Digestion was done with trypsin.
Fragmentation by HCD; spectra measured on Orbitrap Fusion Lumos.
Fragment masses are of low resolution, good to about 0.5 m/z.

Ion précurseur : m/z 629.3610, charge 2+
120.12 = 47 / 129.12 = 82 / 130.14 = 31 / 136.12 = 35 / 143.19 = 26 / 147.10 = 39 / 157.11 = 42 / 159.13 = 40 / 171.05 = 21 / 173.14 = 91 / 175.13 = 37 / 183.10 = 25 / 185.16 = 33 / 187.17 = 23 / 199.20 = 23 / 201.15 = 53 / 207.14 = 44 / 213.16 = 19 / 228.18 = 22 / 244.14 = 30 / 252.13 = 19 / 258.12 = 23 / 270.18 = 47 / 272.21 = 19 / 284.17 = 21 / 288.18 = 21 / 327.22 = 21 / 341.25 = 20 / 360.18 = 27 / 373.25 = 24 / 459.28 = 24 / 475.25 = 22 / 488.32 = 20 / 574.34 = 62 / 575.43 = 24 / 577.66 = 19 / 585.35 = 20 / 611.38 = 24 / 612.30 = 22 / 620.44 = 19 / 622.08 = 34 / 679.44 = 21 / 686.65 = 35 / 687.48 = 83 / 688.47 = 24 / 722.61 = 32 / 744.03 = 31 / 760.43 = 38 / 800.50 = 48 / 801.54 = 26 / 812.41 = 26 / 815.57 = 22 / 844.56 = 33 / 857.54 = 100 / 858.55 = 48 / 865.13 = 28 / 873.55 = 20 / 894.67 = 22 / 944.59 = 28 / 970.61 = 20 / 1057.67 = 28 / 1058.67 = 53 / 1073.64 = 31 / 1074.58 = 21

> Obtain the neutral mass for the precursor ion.
1256.707 Da = 2 × (m/z − 1.00728).

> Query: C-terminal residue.
R (arginine).

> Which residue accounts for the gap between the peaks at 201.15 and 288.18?
Difference 87.03, in line with serine (S) (residue mass 87.03).

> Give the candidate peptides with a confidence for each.
1. LSSLGLIVDNAR (confidence 0.99)

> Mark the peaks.
157.11 is y1-18, 173.14 is a2, 175.13 is y1, 183.10 is b2-18, 201.15 is b2, 228.18 is y2-18, 270.18 is b3-18, 288.18 is b3, 360.18 is y3, 373.25 is a4, 475.25 is y4, 574.34 is y5, 575.43 is y5 13C, 620.44 is p-18^2, 687.48 is y6, 688.47 is y6 13C, 800.50 is y7, 801.54 is y7 13C, 857.54 is y8, 858.55 is y8 13C, 970.61 is y9, 1057.67 is y10